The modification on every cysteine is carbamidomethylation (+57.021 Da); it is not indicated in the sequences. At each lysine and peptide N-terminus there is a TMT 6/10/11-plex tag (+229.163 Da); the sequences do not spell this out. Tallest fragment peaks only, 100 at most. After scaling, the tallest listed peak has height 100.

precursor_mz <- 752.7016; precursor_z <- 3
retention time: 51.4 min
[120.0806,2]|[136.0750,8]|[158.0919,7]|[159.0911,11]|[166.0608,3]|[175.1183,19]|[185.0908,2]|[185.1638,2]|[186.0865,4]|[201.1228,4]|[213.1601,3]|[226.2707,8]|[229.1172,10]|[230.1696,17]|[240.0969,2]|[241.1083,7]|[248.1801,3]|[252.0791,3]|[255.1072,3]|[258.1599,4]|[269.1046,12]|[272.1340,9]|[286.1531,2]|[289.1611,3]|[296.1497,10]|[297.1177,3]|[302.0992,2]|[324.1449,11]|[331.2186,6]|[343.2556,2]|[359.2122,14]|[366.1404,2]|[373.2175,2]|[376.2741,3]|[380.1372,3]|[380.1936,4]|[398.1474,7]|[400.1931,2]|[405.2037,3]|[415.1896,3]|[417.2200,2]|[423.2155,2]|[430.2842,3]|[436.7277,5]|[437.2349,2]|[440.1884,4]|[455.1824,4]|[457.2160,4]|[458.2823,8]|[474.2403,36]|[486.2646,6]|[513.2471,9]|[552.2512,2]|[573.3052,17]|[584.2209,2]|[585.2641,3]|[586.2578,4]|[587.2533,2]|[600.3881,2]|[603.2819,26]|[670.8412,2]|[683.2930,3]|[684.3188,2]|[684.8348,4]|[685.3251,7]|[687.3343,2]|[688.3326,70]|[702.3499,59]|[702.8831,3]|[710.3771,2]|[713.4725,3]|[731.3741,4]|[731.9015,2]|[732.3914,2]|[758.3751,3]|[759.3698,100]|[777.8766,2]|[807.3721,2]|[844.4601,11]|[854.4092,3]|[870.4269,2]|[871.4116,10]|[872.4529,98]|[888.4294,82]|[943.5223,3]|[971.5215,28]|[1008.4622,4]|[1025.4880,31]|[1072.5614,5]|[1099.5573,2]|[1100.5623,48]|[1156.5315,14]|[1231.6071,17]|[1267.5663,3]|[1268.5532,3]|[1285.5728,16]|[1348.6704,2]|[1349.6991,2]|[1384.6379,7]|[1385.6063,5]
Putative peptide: EVDDALVEMHWVEGQNR
Match probability: 0.99
Modifications: only the fixed ones; Theoretical neutral mass: 2255.0844 Da; Error: -0.6 ppm; Share of listed intensity explained: 86%; Source protein: RNA N(6)-adenosine-methyltransferase METTL16 (METTL16, Q86W50); Protein positions: 525-541; Species: Homo sapiens; Stretches of unproven order: none
Assigned peaks: {"y1-NH3": 158.0919, "imm. W": 159.0911, "y1": 175.1183, "internal LV-CO": 185.1638, "internal GQ": 186.0865, "internal VE-CO": 201.1228, "internal LV": 213.1601, "internal VE": 229.1172, "cleaved tag": 230.1696, "internal WV-CO": 258.1599, "internal MH": 269.1046, "y2-NH3": 272.1340, "internal WV": 286.1531, "y2": 289.1611, "internal HW-CO": 296.1497, "internal DDA": 302.0992, "internal HW": 324.1449, "a1": 331.2186, "b1": 359.2122, "internal EMH-H2O": 380.1372, "internal EMH": 398.1474, "y3-NH3": 400.1931, "y3": 417.2200, "internal HWV": 423.2155, "a2": 430.2842, "internal MHW": 455.1824, "y4-NH3": 457.2160, "b2": 458.2823, "y4": 474.2403, "y8++": 513.2471, "internal HWVE": 552.2512, "b3": 573.3052, "y5-NH3": 586.2578, "y5": 603.2819, "b10++": 684.8348, "y6-NH3": 685.3251, "b4": 688.3326, "y6": 702.3499, "a5": 731.3741, "b5": 759.3698, "b11++": 777.8766, "a6": 844.4601, "y7-H2O": 870.4269, "b6": 872.4529, "y7": 888.4294, "a7": 943.5223, "b7": 971.5215, "y8-NH3": 1008.4622, "y8": 1025.4880, "b8": 1100.5623, "y9": 1156.5315, "b9": 1231.6071, "y10-H2O": 1267.5663, "y10-NH3": 1268.5532, "y10": 1285.5728, "y11": 1384.6379}

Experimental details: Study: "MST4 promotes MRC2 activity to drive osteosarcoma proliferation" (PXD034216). Biological source: Homo sapiens. The sample: strain: SaOS-2; material: osteosarcoma cells; tmt mix: MST4 overexpression and empty vector control, three replicates each. Digest: trypsin. Acquisition details: instrument Orbitrap Fusion, fragmentation HCD.